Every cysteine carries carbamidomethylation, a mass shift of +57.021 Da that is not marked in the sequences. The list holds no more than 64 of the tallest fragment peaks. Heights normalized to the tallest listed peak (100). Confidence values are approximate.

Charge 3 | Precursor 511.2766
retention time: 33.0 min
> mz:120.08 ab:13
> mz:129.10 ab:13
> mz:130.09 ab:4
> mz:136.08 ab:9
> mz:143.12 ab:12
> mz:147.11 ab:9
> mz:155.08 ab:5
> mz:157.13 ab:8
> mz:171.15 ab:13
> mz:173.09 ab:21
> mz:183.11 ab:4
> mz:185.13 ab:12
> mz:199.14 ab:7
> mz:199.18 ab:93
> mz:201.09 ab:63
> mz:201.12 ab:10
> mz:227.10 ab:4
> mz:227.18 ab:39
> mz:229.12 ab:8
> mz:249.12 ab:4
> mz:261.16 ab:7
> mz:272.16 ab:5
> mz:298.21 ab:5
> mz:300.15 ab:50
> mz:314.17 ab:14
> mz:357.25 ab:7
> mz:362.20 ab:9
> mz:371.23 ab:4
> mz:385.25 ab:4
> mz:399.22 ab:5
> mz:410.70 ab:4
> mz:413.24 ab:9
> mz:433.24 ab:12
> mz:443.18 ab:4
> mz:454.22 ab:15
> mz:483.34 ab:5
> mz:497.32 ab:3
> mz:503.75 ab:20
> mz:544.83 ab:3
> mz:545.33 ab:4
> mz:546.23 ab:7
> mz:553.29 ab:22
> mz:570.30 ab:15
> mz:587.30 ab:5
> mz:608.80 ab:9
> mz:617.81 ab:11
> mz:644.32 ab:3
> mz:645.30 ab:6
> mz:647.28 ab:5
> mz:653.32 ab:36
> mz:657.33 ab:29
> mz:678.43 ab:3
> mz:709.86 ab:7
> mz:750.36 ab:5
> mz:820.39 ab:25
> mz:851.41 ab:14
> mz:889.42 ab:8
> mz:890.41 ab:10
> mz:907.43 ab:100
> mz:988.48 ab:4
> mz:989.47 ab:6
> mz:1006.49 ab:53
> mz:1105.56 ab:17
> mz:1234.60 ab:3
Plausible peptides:
1. ILAEVVSYSHATNK: 99%
Elemental formula: C68H110N18O22
Precursor mass error: +2.5 ppm
Intensity explained: 87%
Precursor neutral mass: 1530.808 Da
Explained peaks: 907.43 y8 | 199.18 a2 | 201.09 int. AE | 1006.49 y9 | 300.15 int. AEV | 227.18 b2 | 653.32 y12++ | 657.33 y6 | 820.39 y7 | 553.29 y10++ | 173.09 y3-NH3++ | 503.75 y9++ | 1105.56 y10 | 570.30 y5 | 454.22 y8++ | 314.17 int. LAE | 129.10 y1-H2O | 171.15 int. VV-CO | 433.24 y4 | 185.13 int. LA | 617.81 y11++ | 201.12 int. EV-CO | 890.41 y8-NH3 | 413.24 int. LAEV | 608.80 y11-H2O++ | 147.11 y1 | 136.08 immonium Y | 362.20 y3 | 889.42 y8-H2O | 157.13 int. LA-CO | 229.12 int. EV | 261.16 y2 | 709.86 y13++ | 199.14 int. VV | 989.47 y9-NH3 | 399.22 int. AEVV | 298.21 b3 | 130.09 y1-NH3 | 410.70 y7++ | 988.48 y9-H2O | 1234.60 y11 | 644.32 y12-H2O++

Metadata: Sample from Homo sapiens. Precursor fragmentation: HCD.